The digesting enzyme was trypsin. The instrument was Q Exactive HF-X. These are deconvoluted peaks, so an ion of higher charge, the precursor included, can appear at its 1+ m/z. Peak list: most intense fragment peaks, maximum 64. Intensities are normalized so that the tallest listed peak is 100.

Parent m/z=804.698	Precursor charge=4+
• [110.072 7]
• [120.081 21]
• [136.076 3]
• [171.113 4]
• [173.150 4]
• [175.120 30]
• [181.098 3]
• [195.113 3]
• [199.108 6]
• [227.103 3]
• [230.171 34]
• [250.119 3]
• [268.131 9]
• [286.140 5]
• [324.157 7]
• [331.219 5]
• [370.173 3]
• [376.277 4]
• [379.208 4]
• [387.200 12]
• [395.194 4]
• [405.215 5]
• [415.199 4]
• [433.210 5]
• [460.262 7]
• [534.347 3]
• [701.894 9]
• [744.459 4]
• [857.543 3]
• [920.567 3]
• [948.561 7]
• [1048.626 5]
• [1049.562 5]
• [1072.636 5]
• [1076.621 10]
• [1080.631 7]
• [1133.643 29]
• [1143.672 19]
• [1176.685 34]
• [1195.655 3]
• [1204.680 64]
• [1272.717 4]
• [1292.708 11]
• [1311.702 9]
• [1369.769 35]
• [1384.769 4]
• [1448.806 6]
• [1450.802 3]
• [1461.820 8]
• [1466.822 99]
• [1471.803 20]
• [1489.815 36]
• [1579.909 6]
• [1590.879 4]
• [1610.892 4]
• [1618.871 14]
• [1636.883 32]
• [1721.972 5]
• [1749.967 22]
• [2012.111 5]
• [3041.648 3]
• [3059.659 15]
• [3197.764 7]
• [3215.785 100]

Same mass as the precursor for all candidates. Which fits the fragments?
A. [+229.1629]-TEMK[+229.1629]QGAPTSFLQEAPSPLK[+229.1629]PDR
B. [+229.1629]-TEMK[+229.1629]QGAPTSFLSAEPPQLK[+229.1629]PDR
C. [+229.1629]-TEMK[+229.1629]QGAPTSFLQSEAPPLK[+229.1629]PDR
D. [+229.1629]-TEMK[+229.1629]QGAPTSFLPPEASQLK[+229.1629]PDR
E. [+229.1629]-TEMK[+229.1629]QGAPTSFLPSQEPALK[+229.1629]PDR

Choice D, [+229.1629]-TEMK[+229.1629]QGAPTSFLPPEASQLK[+229.1629]PDR.

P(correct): 99%
Fragment assignments: immonium F 120.081, internal PT-CO 171.113, y1+ 175.120, internal PT-H2O 181.098, internal PP 195.113, internal PT 199.108, internal PE 227.103, whole tag 230.171, internal PTS-H2O 268.131, internal PTS 286.140, internal PPE 324.157, b1+ 331.219, y3-NH3+ 370.173, y3+ 387.200, internal PPEA 395.194, internal PTSF 433.210, b2+ 460.262, b9++ 701.894, y4+ 744.459, y5+ 857.543, a4+ 920.567, b4+ 948.561, a5+ 1048.626, y7+ 1072.636, b5+ 1076.621, b6+ 1133.643, y8+ 1143.672, a7+ 1176.685, b7+ 1204.680, y9+ 1272.717, y10+ 1369.769, b9-H2O+ 1384.769, y11-H2O+ 1448.806, a10+ 1461.820, y11+ 1466.822, b10-H2O+ 1471.803, b10+ 1489.815, y12+ 1579.909, b11-H2O+ 1618.871, b11+ 1636.883, a12+ 1721.972, b12+ 1749.967, y16+ 2012.111, b22+ 3041.648, prec+ 3215.785